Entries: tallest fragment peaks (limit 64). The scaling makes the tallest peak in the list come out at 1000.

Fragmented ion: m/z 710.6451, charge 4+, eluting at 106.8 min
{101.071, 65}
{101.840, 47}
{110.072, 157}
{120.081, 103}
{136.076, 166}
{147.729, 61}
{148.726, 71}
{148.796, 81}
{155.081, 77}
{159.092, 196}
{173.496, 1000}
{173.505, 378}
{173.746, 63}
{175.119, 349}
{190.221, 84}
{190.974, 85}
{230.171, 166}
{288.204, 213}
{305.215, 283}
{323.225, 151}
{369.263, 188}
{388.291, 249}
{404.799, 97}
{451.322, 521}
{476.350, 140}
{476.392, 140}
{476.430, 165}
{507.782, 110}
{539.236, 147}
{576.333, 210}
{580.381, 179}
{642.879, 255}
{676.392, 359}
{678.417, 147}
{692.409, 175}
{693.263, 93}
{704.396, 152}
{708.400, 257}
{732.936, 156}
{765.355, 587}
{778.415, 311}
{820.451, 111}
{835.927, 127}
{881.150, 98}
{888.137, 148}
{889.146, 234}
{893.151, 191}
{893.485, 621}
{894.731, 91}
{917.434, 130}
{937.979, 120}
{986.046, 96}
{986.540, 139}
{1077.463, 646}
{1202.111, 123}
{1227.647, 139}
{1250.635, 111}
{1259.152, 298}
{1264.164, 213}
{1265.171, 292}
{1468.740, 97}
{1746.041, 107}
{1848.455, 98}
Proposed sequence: [TMTpro]-K[TMTpro]VEGFDMVQK[TMTpro]PSNYER (prob. 90%)
Chemical formula: C108[13C]21H206N26[15N]6O36S | Precursor mass error: -0.2 ppm | Explained intensity: 25% | Backbone bonds with an ion: 7 of 15 | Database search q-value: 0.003 | Protein match: Perilipin-2 (Plin2, P43883) | Location: 202-217 | Organism: Mus musculus | Measured neutral mass: 2838.551 Da | Stretches of unproven order: V2-E3, G4-F5, V8-K10, P11-E15
What each peak is:
{101.071, 65} "imm. Q"
{101.840, 47} "n/a"
{110.072, 157} "n/a"
{120.081, 103} "imm. F"
{136.076, 166} "imm. Y"
{147.729, 61} "n/a"
{148.726, 71} "n/a"
{148.796, 81} "n/a"
{155.081, 77} "n/a"
{159.092, 196} "n/a"
{173.496, 1000} "n/a"
{173.505, 378} "n/a"
{173.746, 63} "n/a"
{175.119, 349} "y1"
{190.221, 84} "n/a"
{190.974, 85} "n/a"
{230.171, 166} "n/a"
{288.204, 213} "n/a"
{305.215, 283} "cleaved tag"
{323.225, 151} "n/a"
{369.263, 188} "b1^2"
{388.291, 249} "n/a"
{404.799, 97} "n/a"
{451.322, 521} "n/a"
{476.350, 140} "n/a"
{476.392, 140} "n/a"
{476.430, 165} "n/a"
{507.782, 110} "n/a"
{539.236, 147} "n/a"
{576.333, 210} "n/a"
{580.381, 179} "n/a"
{642.879, 255} "b6^2"
{676.392, 359} "n/a"
{678.417, 147} "n/a"
{692.409, 175} "b10^3"
{693.263, 93} "n/a"
{704.396, 152} "n/a"
{708.400, 257} "b7^2"
{732.936, 156} "n/a"
{765.355, 587} "y6"
{778.415, 311} "y10^2"
{820.451, 111} "n/a"
{835.927, 127} "y11^2"
{881.150, 98} "n/a"
{888.137, 148} "n/a"
{889.146, 234} "b15^3"
{893.151, 191} "n/a"
{893.485, 621} "n/a"
{894.731, 91} "n/a"
{917.434, 130} "n/a"
{937.979, 120} "y13^2"
{986.046, 96} "n/a"
{986.540, 139} "n/a"
{1077.463, 646} "n/a"
{1202.111, 123} "n/a"
{1227.647, 139} "n/a"
{1250.635, 111} "n/a"
{1259.152, 298} "n/a"
{1264.164, 213} "n/a"
{1265.171, 292} "n/a"
{1468.740, 97} "n/a"
{1746.041, 107} "n/a"
{1848.455, 98} "n/a"

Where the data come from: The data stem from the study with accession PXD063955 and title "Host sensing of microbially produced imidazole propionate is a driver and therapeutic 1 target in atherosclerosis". The sample was prepared from Mus musculus. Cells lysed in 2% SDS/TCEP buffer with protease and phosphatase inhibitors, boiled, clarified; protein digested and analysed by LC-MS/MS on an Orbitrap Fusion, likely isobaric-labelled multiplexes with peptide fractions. Proteins were subjected to digestion with trypsin. Tandem mass spectra were obtained on Orbitrap Fusion by means of HCD fragmentation.